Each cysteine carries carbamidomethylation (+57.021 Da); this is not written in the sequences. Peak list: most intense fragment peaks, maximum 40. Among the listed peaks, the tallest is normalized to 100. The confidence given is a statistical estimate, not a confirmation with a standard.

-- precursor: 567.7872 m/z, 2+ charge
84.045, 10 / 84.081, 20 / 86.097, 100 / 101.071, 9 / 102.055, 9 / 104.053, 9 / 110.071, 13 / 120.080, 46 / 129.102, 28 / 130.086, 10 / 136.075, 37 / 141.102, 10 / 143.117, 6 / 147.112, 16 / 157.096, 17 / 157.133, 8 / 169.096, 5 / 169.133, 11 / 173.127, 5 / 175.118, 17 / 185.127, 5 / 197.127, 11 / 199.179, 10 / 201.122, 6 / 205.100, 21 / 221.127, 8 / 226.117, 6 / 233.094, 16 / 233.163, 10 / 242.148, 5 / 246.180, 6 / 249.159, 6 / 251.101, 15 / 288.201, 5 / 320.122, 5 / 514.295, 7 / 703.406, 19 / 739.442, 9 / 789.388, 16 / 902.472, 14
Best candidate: TMLSGMPELR (99%)
PTMs: none
Elemental formula: C47H83N13O15S2
Calculated monoisotopic mass: 1133.5573 Da
Precursor mass error: +2.2 ppm
Source protein: AP-1 complex subunit mu-2 (AP1M2, A0A671YQC3)
Taxon: Sparus aurata
Neutral mass: 1133.560 Da
Residues the ladder does not order: T1-M2, S4-M6, P7-E8
Marked peaks: 175.118: y1, 288.201: y2, 514.295: y4, 789.388: y7, 902.472: y8, 233.094: b2, 205.100: a2, 84.045: imm E-H2O, 86.097: imm L/I, 102.055: imm E, 104.053: imm M

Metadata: The biological material was derived from Sparus aurata. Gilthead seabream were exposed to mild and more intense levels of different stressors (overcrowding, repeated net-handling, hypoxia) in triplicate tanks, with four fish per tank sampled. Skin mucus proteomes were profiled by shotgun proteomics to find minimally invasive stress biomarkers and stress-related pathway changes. Recorded for this sample: material: skin mucus; treatment: hypoxia. The enzyme used for digestion was trypsin. What were the spectra measured on? Q Exactive.